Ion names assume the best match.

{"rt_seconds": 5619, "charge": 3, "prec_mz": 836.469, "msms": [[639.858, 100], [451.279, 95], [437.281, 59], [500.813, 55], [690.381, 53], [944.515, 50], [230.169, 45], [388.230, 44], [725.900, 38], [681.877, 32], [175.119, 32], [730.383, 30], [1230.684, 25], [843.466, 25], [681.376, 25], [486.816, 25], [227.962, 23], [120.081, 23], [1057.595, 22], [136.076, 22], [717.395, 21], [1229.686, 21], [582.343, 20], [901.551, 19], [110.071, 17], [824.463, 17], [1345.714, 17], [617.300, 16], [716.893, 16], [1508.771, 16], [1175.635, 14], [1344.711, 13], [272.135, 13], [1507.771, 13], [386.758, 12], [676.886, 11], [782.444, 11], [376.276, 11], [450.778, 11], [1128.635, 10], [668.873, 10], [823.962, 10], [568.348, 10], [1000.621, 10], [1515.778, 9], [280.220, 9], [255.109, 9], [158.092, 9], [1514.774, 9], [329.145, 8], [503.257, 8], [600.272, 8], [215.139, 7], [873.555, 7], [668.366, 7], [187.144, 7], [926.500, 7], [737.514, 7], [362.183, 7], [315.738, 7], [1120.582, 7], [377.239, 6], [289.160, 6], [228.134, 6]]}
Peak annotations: {"y1": 175.12, "y2": 289.16, "y3": 388.23, "y4": 503.26, "y5": 617.30, "y6": 730.38, "y7": 843.47, "y8": 944.52, "y9": 1057.60, "y10": 1128.64, "y11": 1229.69, "y12": 1344.71, "y13": 1507.77, "b3++": 386.76, "b4": 901.55, "b4++": 451.28, "b5": 1000.62, "b5++": 500.81, "b6++": 582.34, "b7++": 639.86, "b8++": 690.38, "b9++": 725.90, "b10++": 782.44, "y1-NH3": 158.09, "y2-NH3": 272.14, "y5-NH3": 600.27, "y8-H2O": 926.50, "b8-H2O++": 681.38, "b9-H2O++": 716.89, "b11-H2O++": 823.96, "a4": 873.56, "LT-CO internal": 187.14, "LT internal": 215.14, "LN internal": 228.13, "NDV internal": 329.15, "Imm-Y": 136.08, "whole tag": 230.17, "b8-H2O++ isotope": 681.88, "b9-H2O++ isotope": 717.40, "b11-H2O++ isotope": 824.46, "y11 isotope": 1230.68, "y12 isotope": 1345.71, "y13 isotope": 1508.77}
Best hit: [TMT6plex]-K[TMT6plex]ANEVYDTALTLLNDVNR, high, 99%
Modifications: a TMT 6/10/11-plex tag on the N-terminus and a TMT 6/10/11-plex tag on K1 | Molecular formula: C104[13C]8H185N27[15N]2O35 | Matched intensity: 78% | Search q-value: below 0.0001 | Source protein: Laminin subunit gamma-1 (LanB2, P15215) | Residues: 1284-1301 | Taxon: Drosophila melanogaster | Neutral mass: 2506.385 Da | Order not shown by the fragments: K1-N3

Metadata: The sample was taken from Drosophila melanogaster. Experimental condition: material: embryos; time: 18-24 h after egg laying; extract: anti-HA immunoprecipitation; mixed conditions: BRWD3-HA IP and Oregon-R control IP, 3 replicates each. Digest: trypsin. Instrument used: Orbitrap Fusion. Fragmentation used: HCD.